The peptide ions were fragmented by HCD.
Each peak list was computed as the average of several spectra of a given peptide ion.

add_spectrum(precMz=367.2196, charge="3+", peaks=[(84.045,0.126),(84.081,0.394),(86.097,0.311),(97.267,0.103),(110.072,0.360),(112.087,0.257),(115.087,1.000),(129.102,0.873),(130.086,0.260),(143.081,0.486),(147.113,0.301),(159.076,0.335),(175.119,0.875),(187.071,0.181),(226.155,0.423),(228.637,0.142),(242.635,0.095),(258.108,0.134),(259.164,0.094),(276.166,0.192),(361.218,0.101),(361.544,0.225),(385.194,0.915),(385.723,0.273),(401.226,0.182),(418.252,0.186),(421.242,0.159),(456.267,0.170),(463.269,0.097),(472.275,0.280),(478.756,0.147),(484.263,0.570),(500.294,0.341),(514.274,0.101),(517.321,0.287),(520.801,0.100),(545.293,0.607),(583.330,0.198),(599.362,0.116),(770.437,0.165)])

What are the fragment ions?
175.119 (y1 +R), 418.252 (y3 +SR), 517.321 (y4 +V), 259.164 (y4++), 472.275 (y8++), 385.194 (b3 +RNN), 484.263 (b4 +V), 242.635 (b4++), 583.330 (b5 +V), 463.269 (b8++ +VSR), 401.226 (y3-NH3), 500.294 (y4-NH3), 599.362 (y5-NH3), 456.267 (a4), 361.218 (parent-H2O+++), 361.544 (parent-NH3+++), 112.087 (imm(R-NH3))

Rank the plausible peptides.
RNNVVVSRR
Confidence: confident
Also possible: n/a

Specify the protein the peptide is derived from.
Small ribosomal subunit protein bS1 (rpsA, P0AG67), residues 163 to 171.

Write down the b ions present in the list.
b3, b4, b5 and b8.

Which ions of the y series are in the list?
y1, y3, y4 and y8.

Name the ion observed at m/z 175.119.
The annotation at m/z 175.119 is y1, which stands for the last residue (R), charge 1+.